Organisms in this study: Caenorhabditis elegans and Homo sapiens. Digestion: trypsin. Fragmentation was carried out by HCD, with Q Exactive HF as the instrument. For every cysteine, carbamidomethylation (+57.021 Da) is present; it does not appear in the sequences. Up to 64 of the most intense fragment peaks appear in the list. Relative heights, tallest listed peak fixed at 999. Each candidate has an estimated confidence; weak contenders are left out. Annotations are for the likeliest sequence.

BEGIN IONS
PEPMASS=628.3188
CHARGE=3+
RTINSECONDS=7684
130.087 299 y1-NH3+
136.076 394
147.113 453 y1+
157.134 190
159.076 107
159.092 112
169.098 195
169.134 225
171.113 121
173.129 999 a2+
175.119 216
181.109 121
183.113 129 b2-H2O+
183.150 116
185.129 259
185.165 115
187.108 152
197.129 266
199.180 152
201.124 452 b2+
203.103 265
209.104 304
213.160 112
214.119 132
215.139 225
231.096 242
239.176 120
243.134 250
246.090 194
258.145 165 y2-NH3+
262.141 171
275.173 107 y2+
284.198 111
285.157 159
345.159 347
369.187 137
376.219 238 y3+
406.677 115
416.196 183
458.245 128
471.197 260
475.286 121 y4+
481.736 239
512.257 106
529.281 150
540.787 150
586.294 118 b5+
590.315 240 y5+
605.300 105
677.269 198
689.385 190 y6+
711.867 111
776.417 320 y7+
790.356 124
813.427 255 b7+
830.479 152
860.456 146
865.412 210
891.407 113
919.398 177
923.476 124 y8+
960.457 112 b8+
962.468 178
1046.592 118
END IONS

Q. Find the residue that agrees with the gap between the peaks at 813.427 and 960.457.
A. The gap is 147.030, which matches methionine (M) with oxidation, residue mass 147.035.

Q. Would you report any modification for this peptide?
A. Reportable modification: yes; oxidation on M8.

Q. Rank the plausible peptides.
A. SIFHTLNM(ox)FSVDVTQK, high, 99%

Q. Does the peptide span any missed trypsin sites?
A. No missed sites.